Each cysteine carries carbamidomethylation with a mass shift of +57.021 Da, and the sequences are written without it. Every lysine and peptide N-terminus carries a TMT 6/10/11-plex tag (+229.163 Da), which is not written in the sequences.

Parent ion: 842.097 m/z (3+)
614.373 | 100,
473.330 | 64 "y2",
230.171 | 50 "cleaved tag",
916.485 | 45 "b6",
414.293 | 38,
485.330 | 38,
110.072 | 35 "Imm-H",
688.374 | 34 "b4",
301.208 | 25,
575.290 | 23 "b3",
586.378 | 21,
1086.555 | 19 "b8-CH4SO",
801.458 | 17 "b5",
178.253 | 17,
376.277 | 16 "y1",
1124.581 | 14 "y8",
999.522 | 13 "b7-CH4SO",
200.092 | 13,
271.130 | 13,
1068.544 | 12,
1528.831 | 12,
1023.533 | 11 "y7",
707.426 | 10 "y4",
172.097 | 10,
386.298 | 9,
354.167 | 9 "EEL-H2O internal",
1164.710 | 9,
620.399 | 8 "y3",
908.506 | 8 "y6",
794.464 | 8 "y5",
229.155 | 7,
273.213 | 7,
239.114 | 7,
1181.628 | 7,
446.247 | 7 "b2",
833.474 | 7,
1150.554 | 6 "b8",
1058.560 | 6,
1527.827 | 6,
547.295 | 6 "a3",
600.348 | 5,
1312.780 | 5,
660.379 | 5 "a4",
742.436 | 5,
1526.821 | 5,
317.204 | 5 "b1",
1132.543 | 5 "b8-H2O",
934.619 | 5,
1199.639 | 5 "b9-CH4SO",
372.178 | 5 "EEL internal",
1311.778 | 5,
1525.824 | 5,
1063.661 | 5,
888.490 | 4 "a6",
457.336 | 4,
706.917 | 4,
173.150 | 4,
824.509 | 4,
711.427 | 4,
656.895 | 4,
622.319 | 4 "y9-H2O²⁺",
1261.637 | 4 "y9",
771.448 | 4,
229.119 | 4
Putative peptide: SEELLDM(+15.99)SIHTDNSSFPK 99%
Molecular formula: C103[13C]8H176N24[15N]2O38S; Bond coverage: 16 of 17; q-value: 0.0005; Stretches of unproven order: M7-S8

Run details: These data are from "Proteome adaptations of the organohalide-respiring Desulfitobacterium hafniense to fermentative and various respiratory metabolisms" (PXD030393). Organism: Desulfitobacterium hafniense DCB-2. Experimental condition: strain: DCB-2; material: cells; extract: OFF-Gel peptide fraction; fraction: 01. Protein cleavage by trypsin. Note that the data were acquired on Orbitrap Fusion Lumos with HCD fragmentation.